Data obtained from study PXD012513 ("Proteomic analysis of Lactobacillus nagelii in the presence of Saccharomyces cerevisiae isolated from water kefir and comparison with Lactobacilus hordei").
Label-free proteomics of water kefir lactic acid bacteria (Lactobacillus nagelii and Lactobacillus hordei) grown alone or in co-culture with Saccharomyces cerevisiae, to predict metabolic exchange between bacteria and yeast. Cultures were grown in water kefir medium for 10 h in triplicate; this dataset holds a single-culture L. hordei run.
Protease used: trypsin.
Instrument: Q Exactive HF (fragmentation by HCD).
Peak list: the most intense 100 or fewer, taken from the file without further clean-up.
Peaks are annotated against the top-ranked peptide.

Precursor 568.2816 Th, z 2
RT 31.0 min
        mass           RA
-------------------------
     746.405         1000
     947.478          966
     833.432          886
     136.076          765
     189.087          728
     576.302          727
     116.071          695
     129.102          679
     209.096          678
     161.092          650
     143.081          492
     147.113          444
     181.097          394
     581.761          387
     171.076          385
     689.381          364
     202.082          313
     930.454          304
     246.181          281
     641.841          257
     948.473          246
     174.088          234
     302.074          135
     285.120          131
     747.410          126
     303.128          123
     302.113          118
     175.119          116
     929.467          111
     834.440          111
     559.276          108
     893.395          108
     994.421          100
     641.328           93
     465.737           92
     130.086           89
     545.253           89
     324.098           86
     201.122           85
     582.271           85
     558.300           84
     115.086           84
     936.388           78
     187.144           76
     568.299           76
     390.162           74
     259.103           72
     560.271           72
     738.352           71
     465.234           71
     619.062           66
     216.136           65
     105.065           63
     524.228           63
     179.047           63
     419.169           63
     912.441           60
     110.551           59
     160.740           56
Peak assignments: 129.102 [y1-18] | 130.086 [y1-17] | 147.113 [y1] | 161.092 [a2] | 171.076 [b2-18] | 174.088 [int NS-28] | 189.087 [b2] | 201.122 [int LS] | 202.082 [int NS] | 246.181 [y2] | 259.103 [int NSG] | 285.120 [b3-18] | 303.128 [b3] | 390.162 [b4] | 465.234 [y9-18(2+)] | 465.737 [y9-17(2+)] | 559.276 [prec-18(2+)] | 560.271 [b6] | 576.302 [y5] | 689.381 [y6] | 746.405 [y7] | 747.410 [y7+i] | 833.432 [y8] | 834.440 [y8+i] | 929.467 [y9-18] | 930.454 [y9-17] | 947.478 [y9] | 948.473 [y9+i]
Suggested sequence: STNSGLSNEVK (0.99)
PTMs: none
Chemical formula: C45H78N14O20
Bond coverage: 7 of 10
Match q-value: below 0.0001
Protein: Penicillin-binding protein (BSQ49_07500, A0A3S6QQS6)
Location: 405-415
Neutral mass: 1134.549 Da